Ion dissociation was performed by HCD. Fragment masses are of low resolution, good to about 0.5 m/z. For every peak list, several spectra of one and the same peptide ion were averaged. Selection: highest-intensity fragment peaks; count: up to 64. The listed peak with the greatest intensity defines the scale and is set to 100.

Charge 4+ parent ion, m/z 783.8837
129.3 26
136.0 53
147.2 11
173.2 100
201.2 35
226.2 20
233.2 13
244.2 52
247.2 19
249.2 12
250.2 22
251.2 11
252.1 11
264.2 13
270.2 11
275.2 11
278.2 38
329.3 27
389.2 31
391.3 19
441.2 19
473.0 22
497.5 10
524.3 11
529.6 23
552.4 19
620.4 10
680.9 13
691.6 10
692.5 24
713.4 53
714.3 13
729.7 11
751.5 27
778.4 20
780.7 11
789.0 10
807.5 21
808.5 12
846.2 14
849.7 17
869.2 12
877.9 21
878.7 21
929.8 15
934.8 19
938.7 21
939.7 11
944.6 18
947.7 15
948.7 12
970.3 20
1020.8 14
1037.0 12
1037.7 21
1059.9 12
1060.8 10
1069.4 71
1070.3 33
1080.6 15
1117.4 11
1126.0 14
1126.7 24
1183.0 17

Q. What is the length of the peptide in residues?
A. Length: 28 residues.

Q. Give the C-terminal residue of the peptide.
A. It is lysine (K).

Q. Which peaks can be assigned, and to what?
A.
imm. Y 136.0
y1 147.2
a2 173.2
b2 201.2
y2-H2O 226.2
y2 244.2
b3 329.3
y8++ 473.0
y9++ 529.6
y12++ or y19+++ 680.9
y6 692.5
y20+++ 713.4
b6-H2O or y21+++ 751.5
y7 807.5
y7 iso1 808.5
y15++ 849.7
y16-H2O++ 869.2
y17++ 934.8
y8 944.6
y18++ 970.3
y19++ 1020.8
y20++ 1069.4
y21++ 1126.0
y22++ 1183.0

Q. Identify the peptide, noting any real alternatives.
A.
1) SIQYNYLNPTAIGHSLGMDIHDSM[Oxidation]TLPK (confident)

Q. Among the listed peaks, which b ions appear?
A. b2 and b3.

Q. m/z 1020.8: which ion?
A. Identity of m/z 1020.8: y19++ - the last 19 residues (TAIGHSLGMDIHDSMTLPK), charge 2+.